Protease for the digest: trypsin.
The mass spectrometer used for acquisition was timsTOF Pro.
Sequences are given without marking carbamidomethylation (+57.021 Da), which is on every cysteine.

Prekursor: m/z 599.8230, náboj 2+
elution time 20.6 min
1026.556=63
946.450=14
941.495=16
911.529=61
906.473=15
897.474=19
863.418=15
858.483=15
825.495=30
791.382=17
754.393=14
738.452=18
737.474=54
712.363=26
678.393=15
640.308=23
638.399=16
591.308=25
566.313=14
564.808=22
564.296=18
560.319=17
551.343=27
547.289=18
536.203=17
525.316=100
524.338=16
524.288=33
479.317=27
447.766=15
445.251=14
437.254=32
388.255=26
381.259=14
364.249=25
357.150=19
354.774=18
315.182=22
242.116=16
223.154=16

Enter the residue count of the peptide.
The peptide is 11 residues long.

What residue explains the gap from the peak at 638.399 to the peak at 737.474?
A residue mass of 99.068, that of valine (V), matches the observed gap of 99.075.

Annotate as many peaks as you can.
{"y3 +IQK": 388.255, "y4 +H": 525.316, "y5 +L": 638.399, "y6 +V": 737.474, "y8 +SS": 911.529, "y9 +D": 1026.556, "b9-18": 906.473, "p-17^2+": 591.308}

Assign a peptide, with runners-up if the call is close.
{"ATDSSVLHIQK": 0.99}

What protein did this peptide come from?
Apolipoprotein M (A0A8C2HAD9, Cyprinus carpio), residues 65 to 75 (shared; other genes: 2).

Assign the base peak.
The signal at m/z 525.316 is annotated y4: the last 4 residues (HIQK), charge 1+.

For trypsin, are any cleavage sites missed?
The peptide contains none.

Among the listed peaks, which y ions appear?
y3, y4, y5, y6, y8 and y9.